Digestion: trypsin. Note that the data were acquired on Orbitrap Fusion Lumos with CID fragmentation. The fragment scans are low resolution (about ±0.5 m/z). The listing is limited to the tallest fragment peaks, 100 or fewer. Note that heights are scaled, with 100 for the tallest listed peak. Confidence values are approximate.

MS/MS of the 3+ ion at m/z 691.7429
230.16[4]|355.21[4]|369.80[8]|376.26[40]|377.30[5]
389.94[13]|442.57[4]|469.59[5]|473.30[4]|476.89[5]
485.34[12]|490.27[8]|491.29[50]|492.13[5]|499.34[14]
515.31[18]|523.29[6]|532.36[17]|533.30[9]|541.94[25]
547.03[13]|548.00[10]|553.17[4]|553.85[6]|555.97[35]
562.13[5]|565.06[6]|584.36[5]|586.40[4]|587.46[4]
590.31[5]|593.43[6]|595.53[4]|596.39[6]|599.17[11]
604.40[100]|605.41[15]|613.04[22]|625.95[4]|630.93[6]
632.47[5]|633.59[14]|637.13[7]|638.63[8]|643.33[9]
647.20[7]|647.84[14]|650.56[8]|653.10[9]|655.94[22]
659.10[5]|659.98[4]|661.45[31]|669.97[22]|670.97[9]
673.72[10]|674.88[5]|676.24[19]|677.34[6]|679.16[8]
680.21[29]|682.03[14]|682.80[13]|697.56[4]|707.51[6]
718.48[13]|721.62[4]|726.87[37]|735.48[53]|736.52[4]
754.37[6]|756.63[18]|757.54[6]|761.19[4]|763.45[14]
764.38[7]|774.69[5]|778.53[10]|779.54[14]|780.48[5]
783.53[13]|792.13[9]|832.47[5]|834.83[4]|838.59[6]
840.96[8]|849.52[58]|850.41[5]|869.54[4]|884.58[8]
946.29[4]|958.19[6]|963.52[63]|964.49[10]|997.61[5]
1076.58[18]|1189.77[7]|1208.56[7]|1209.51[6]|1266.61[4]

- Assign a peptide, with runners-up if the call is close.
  {"VADK(tmt)IQLINNMLDK(tmt)": "99%"}

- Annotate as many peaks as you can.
  376.26,y1+
377.30,y1+ isotope
473.30,y2-H2O+
491.29,y2+
492.13,y2+ isotope
499.34,b7++
547.03,b8-H2O++
555.97,b8++
595.53,y8++
604.40,y3+
605.41,y3+ isotope
613.04,b9++
643.33,b4+
669.97,b10++
718.48,y4-NH3+
726.87,b11-NH3++ or b11-H2O++
735.48,y4+
736.52,y4+ isotope
756.63,b5+
757.54,b5+ isotope
792.13,b12++
832.47,y5-NH3+
840.96,b13-NH3++ or b13-H2O++
849.52,y5+
850.41,y5+ isotope
884.58,b6+
963.52,y6+
964.49,y6+ isotope
997.61,b7+
1076.58,y7+
1189.77,y8+

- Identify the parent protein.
  Phosphoglycerate kinase 1 (PGK1, P00558), residues 217 to 230.